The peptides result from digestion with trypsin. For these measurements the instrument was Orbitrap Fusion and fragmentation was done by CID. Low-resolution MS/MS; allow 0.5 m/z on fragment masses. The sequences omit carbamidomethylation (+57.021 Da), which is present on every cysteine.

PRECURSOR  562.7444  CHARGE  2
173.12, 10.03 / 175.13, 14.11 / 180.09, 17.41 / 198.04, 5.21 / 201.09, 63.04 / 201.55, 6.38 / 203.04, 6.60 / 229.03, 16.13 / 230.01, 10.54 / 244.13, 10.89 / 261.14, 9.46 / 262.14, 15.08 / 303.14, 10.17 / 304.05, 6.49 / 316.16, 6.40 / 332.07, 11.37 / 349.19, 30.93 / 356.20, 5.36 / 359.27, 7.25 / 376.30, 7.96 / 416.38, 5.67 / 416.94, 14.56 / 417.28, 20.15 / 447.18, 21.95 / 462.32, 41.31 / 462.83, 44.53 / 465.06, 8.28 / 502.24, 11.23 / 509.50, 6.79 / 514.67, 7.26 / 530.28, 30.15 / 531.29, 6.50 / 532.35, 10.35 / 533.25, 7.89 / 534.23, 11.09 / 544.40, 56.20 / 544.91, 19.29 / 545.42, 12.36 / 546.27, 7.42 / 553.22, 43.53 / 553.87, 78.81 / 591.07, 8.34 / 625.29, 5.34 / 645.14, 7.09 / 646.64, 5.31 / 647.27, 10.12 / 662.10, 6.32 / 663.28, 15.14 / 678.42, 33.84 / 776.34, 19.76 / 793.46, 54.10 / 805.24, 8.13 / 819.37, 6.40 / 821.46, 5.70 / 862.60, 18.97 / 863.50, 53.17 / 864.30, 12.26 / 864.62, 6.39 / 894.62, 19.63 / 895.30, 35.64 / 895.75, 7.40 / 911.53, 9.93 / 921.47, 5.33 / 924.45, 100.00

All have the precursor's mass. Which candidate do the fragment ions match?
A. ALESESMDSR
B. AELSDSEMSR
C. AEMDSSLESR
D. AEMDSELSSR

D, namely AEMDSELSSR. Match counts for b and y ions: 4 for A, 6 for B, 12 for C and 16 for D.

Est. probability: 99%
Peak assignments: a2 (173.12) | y1 (175.13) | b2 (201.09) | y2-H2O (244.13) | y2 (262.14) | b3 (332.07) | y3 (349.19) | b4 (447.18) | y4 (462.32) | y8²⁺ (462.83) | b5 (534.23) | precursor-H2O²⁺ (553.87) | b6 (663.28) | y6 (678.42) | b7 (776.34) | y7 (793.46) | b8 (863.50) | y8 (924.45)